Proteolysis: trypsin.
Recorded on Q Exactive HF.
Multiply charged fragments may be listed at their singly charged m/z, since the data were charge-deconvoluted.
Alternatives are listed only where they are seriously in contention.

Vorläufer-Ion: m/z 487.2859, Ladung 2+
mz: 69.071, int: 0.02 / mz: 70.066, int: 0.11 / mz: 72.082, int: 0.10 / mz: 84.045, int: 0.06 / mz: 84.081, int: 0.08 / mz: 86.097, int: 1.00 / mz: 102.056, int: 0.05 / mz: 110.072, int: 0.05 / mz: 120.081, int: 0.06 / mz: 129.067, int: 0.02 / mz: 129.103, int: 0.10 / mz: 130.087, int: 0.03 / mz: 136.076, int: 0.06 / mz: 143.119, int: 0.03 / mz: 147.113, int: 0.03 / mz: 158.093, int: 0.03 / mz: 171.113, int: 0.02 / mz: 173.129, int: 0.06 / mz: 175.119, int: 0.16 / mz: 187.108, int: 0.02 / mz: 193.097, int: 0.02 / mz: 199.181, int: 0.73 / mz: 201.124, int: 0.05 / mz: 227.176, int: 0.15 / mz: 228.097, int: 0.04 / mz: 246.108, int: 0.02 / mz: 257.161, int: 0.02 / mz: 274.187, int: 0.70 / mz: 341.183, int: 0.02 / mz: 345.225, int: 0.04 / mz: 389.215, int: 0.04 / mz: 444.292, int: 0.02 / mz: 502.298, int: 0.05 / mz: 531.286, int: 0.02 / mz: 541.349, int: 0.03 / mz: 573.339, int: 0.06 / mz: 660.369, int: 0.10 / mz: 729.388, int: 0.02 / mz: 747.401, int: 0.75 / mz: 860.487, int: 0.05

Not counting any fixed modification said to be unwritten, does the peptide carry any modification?
No.

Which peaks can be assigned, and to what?
72.082,imm(V)
86.097,imm(L/I)
158.093,y1-NH3
173.129,IS-CO internal
175.119,y1
199.181,a2
201.124,IS internal
227.176,b2
228.097,SSA-H2O internal
246.108,SSA internal
257.161,y2-NH3
274.187,y2
389.215,y3
502.298,y4
573.339,y5
660.369,y6
729.388,y7-H2O
747.401,y7
860.487,y8

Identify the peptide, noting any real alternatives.
LISSAIDVR
Probability: 99%